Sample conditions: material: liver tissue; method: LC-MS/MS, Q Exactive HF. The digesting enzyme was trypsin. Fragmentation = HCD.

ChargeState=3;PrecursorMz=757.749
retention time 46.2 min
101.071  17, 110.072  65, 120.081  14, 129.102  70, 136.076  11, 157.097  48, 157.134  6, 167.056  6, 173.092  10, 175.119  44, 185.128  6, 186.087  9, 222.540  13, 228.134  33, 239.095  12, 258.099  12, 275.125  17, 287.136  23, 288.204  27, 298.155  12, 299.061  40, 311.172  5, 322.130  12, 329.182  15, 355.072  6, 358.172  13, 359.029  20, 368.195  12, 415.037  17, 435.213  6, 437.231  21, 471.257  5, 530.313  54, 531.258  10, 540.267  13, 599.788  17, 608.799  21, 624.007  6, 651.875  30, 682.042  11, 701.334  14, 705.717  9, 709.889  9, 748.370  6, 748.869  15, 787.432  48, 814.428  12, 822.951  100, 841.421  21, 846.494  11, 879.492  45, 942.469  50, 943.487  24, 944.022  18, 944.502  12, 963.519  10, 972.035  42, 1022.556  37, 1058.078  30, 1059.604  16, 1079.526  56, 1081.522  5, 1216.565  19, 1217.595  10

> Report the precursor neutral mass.
Neutral mass: 2270.225 Da; formula: (m/z − 1.00728) × 3.

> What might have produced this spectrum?
[Carbamyl]-IATGQIAGVDKDGRPLQPHVR
Est. probability: 0.99

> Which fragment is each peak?
y(1) (175.119) | y(7) (846.494) | y(9)++ (530.313) | y(11)++ (651.875) | y(14)++ (787.432) | y(15)++ (822.951) | y(16)++ (879.492) | y(18)++ (972.035) | y(19)++ (1022.556) | y(19)+++ (682.042) | y(20)++ (1058.078) | y(20)+++ (705.717) | b(1) (157.097) | b(2) (228.134) | b(3) (329.182) | y(18)-NH3++ (963.519) | b(3)-H2O (311.172) | b(4)-H2O (368.195) | a(1) (129.102) | int(IA-CO) (157.134) | int(AT) (173.092) | int(IA) (185.128) | int(GQ) (186.087) | int(TGQ) (287.136) | int(ATGQ) (358.172) | Imm-Q (101.071) | Imm-H (110.072)